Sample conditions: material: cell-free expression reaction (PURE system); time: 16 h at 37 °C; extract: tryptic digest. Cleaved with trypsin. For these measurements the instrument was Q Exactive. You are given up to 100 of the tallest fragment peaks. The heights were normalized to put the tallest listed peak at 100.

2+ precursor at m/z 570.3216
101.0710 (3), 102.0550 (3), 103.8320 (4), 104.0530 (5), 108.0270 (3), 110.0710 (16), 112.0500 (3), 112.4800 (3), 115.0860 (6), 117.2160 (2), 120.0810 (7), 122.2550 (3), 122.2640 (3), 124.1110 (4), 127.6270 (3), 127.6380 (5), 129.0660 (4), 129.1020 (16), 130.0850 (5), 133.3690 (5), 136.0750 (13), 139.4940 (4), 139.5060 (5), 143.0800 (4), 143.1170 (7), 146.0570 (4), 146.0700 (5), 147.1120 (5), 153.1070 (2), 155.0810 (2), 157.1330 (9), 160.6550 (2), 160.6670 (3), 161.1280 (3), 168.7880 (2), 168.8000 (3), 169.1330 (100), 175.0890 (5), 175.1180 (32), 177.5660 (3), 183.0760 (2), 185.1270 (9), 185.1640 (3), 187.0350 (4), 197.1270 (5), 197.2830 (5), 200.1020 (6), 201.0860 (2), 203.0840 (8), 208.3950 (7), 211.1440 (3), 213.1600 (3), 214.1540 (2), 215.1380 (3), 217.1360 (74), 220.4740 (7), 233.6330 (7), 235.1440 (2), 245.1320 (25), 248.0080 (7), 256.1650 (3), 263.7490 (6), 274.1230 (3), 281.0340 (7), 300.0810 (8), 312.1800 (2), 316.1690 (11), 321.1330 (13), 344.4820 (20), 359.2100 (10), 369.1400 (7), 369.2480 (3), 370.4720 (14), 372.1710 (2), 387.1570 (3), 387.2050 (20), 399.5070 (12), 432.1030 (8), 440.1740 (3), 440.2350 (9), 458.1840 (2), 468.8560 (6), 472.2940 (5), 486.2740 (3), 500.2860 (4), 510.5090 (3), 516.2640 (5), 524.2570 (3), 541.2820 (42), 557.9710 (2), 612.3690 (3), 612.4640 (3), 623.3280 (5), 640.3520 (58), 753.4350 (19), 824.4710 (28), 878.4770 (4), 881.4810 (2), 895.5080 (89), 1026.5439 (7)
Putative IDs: {"LMAAIVTQHR": "secure"}
Chemical formula: C49H86N16O13S
Calculated mass: 1138.6281 Da
Error: +0.5 ppm
Explained intensity: 55%
Cleavages seen: 9 of 9
Source protein: Glycerol-3-phosphate acyltransferase (plsB, P58130)
Observed mass: 1138.629 Da
Order taken from the database: none
Ions assigned: {"175.1180": "y1", "312.1800": "y2", "440.2350": "y3", "541.2820": "y4", "640.3520": "y5", "753.4350": "y6", "824.4710": "y7", "895.5080": "y8", "1026.5439": "y9", "245.1320": "b2", "316.1690": "b3", "387.2050": "b4", "500.2860": "b5", "524.2570": "y4-NH3", "623.3280": "y5-NH3", "878.4770": "y8-NH3", "217.1360": "a2", "359.2100": "a4", "472.2940": "a5", "115.0860": "internal AA-CO", "143.0800": "internal AA", "157.1330": "internal AI-CO", "175.0890": "internal MA-CO", "185.1270": "internal AI", "185.1640": "internal IV-CO", "203.0840": "internal MA", "213.1600": "internal IV", "256.1650": "internal AAI", "274.1230": "internal MAA", "101.0710": "imm. Q", "104.0530": "imm. M", "110.0710": "imm. H"}